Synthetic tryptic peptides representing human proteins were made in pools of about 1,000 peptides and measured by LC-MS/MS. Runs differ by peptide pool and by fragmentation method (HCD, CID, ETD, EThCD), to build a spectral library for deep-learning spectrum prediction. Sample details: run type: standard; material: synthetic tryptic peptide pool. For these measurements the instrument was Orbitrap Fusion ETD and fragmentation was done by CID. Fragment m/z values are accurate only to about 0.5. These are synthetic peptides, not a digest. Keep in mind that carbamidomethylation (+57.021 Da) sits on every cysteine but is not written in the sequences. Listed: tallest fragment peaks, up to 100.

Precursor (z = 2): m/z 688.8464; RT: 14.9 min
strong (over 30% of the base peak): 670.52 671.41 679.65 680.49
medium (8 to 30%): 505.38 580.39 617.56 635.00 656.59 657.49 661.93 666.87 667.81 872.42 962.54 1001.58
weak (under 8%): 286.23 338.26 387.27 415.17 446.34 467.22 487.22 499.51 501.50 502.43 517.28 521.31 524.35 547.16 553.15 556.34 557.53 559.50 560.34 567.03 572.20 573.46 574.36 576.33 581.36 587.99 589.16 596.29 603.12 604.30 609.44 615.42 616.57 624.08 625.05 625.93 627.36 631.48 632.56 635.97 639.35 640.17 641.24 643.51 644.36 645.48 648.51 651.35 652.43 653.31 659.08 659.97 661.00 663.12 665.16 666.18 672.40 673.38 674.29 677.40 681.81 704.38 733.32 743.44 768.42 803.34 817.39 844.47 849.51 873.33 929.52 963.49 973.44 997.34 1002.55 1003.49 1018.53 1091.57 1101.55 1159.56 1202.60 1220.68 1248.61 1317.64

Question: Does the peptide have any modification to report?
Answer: No, none to report.

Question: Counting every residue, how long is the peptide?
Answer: The peptide has 11 residues.

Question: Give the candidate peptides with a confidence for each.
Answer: REELSQETQTR
Assignment confidence: near certain, 99%

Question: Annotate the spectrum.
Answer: 286.23 -> b2, 415.17 -> b3, 505.38 -> y4, 615.42 -> b5, 679.65 -> precursor-H2O^2, 743.44 -> b6, 849.51 -> y7, 872.42 -> b7, 873.33 -> b7 M+1, 962.54 -> y8, 963.49 -> y8 M+1, 973.44 -> b8, 1091.57 -> y9, 1101.55 -> b9, 1220.68 -> y10

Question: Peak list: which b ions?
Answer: b2, b3, b5, b6, b7, b8 and b9.

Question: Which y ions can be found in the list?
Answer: y4, y7, y8, y9 and y10.